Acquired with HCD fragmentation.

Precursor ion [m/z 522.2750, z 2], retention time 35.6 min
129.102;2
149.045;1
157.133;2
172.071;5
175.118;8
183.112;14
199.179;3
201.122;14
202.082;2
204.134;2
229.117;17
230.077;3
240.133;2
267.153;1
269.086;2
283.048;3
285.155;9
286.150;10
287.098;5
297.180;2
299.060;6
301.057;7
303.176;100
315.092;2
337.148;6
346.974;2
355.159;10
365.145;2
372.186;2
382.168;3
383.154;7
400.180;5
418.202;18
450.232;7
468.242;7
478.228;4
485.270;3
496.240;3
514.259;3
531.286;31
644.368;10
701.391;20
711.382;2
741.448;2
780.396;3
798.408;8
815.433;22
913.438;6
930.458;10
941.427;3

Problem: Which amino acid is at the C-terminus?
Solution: Arginine, symbol R.

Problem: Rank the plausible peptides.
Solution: LDNGLIDQR
Estimated confidence: 99%

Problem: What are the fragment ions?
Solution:
175.12 → y1 +R
303.18 → y2 +Q
418.20 → y3 +D
531.29 → y4 +I
644.37 → y5 +L
701.39 → y6 +G
815.43 → y7 +N
930.46 → y8 +D
229.12 → b2 +LD
400.18 → b4 +NG
286.15 → y2-NH3
514.26 → y4-NH3
798.41 → y7-NH3
913.44 → y8-NH3
382.17 → b4-H2O
383.15 → b4-NH3
496.24 → b5-NH3
201.12 → a2
372.19 → a4
172.07 → internal NG
202.08 → internal DN-CO
230.08 → internal DN
285.16 → internal NGL
287.10 → internal DNG

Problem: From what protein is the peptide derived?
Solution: Sterile alpha motif domain-containing protein 3 (SAMD3, Q8N6K7), residues 115 to 123.

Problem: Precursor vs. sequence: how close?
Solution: The expected m/z is 522.2776, making the error -5.1 ppm.

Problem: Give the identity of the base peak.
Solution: The signal at m/z 303.176 is annotated y2: the last 2 residues (QR), charge 1+.